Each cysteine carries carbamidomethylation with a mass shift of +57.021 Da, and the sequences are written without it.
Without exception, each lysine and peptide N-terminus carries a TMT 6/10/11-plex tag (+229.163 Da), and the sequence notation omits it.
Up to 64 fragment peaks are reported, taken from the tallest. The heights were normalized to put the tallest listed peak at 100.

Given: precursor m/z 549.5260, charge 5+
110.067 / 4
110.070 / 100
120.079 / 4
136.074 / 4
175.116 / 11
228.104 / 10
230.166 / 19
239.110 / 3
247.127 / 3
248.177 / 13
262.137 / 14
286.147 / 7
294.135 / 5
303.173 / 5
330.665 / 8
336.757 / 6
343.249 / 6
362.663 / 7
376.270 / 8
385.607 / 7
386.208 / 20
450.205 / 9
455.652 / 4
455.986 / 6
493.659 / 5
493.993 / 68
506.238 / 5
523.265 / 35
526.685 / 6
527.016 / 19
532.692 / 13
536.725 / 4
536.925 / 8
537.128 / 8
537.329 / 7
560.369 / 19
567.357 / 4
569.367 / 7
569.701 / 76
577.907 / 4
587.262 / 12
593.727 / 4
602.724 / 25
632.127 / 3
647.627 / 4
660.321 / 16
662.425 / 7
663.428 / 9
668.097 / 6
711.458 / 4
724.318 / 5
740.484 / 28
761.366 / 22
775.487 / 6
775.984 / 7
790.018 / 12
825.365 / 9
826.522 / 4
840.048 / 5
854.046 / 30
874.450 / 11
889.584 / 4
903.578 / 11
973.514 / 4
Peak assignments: 175.116 is y1+ +R, 303.173 is y2+ +Q, 450.205 is y3+ +M(+15.99), 587.262 is y4+ +H, 294.135 is y4++, 724.318 is y5+ +H, 362.663 is y5++, 825.365 is y6+ +T, 343.249 is b1+ +L, 577.907 is b4++ +KPK, 385.607 is b4+++, 455.652 is b6+++ +PI, 740.484 is b7++ +D, 493.993 is b7+++, 790.018 is b8++ +V, 527.016 is b8+++, 854.046 is b9++ +Q, 569.701 is b9+++, 903.578 is b10++ +V, 602.724 is b10+++, 286.147 is y2-NH3+, 386.208 is y3-CH4SO+, 523.265 is y4-CH4SO+, 262.137 is y4-CH4SO++, 660.321 is y5-CH4SO+, 330.665 is y5-CH4SO++, 761.366 is y6-CH4SO+, 874.450 is y7-CH4SO+, 973.514 is y8-CH4SO+, 536.725 is p-CH4SO^5, 239.110 is TH internal, 110.070 is H immonium, 230.166 is intact tag, 455.986 is b6+++ 13C, 536.925 is p-CH4SO^5 13C, 537.128 is p-CH4SO^5 13C2, 537.329 is p-CH4SO^5 13C3
Assignment: LKPKPIDVQVITHHM(+15.99)QR (high, 99%)
Chemical formula: C115[13C]12H214N31[15N]3O30S | Calculated monoisotopic mass: 2742.6299 Da | Precursor mass error: -13.2 ppm | Matched intensity: 79% | Cleavages seen: 13 of 16 | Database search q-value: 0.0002 | Organism: Mus musculus

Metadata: Sample: Mus musculus. Sample details: run type: fraction series; material: striatum; mixed conditions: vehicle + L-dopa and sitagliptin + L-dopa; fraction: fraction 11. The digesting enzyme was trypsin. How were the spectra acquired? On Orbitrap Exploris 240, using HCD.